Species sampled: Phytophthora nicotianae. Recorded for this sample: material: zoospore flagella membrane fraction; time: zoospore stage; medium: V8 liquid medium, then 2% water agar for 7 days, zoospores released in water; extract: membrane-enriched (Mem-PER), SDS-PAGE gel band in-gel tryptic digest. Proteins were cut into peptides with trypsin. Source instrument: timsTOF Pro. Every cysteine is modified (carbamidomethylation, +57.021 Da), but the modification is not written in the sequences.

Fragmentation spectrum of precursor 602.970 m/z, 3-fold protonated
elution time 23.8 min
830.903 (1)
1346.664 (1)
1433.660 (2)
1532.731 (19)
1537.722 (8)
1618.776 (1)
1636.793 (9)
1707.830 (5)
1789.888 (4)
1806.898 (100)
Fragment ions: {"1806.898": "parent", "1532.731": "b15", "1636.793": "y15", "1537.722": "y14", "1707.830": "y16", "1433.660": "y13-NH3", "1618.776": "y15-H2O", "1346.664": "b13"}
Candidate sequences: {"VAVSQQPVSVAIEADQK plus a calcium ion in place of two protons (+37.947 Da), site not determined": 0.40}
Observed mass: 1805.888 Da